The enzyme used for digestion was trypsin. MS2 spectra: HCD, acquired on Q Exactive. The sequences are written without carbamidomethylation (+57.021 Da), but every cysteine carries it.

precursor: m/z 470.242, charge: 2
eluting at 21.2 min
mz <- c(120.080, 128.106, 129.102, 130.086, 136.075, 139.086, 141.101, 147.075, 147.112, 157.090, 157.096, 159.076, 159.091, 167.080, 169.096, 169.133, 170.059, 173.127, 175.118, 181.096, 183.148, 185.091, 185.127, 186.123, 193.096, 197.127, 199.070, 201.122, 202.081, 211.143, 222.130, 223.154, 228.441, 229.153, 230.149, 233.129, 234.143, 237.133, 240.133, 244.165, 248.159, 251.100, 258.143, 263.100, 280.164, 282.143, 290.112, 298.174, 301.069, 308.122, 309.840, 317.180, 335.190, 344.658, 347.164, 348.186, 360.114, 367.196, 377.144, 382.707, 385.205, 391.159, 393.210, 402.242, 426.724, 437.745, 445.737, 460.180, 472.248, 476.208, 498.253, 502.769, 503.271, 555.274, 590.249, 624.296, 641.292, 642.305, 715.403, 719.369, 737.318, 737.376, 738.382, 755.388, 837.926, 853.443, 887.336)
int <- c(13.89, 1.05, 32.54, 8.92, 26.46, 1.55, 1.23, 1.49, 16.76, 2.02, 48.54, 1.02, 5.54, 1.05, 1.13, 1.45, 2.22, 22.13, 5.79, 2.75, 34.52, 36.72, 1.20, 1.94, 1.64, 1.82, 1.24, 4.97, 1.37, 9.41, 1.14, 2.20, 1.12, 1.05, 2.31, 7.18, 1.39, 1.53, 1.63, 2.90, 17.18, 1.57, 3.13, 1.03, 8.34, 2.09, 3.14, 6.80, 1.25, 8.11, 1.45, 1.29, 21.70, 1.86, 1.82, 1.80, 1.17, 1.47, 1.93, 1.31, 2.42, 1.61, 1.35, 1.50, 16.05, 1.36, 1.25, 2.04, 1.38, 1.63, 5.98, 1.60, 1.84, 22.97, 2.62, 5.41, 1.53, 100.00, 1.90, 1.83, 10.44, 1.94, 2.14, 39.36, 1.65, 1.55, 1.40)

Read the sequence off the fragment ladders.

The precursor at m/z 470.242 with charge 2+ has a neutral mass of 938.469 Da.

y series | from C-terminus | start H2O + H+ (19.018):
y1 147.112: +128.094 = K
y2 248.159: +101.047 = T
y3 335.190: +87.031 = S
y4 498.253: +163.063 = Y
y5 555.274: +57.021 = G
y6 642.305: +87.031 = S
y7 755.388: +113.083 = L/I
Interval from the last y ion to the full peptide (MH+): 184.09 = a mass that would fit P + S

Take a proton (1.007) as the start and read the b series from the N-terminus:
b2 185.091: +184.084 = a mass that would fit P + S
b3 298.174: +113.083 = L/I
b4 385.205: +87.031 = S

From these steps alone: [gap 184.084]LSGYSTK. L is written for L/I.

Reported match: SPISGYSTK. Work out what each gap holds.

- SP: calculated 184.085, observed 184.084
Peptide mass: 938.471 Da (calculated).

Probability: 0.99
What each peak is:
y1-H2O: 129.102
y1-NH3: 130.086
Y immonium: 136.075
y1: 147.112
a2: 157.096
b2-H2O: 167.080
IS-CO internal: 173.127
PI-CO internal: 183.148
b2: 185.091
IS internal: 201.122
PI internal: 211.143
y2-H2O: 230.149
ISG-H2O internal: 240.133
y2: 248.159
YS internal: 251.100
ISG internal: 258.143
b3-H2O: 280.164
SGY-H2O internal: 290.112
b3: 298.174
SGY internal: 308.122
y3-H2O: 317.180
y3: 335.190
b4-H2O: 367.196
b4: 385.205
y8++: 426.724
y4: 498.253
y5: 555.274
y6-H2O: 624.296
y6: 642.305
y7-H2O: 737.376
y7: 755.388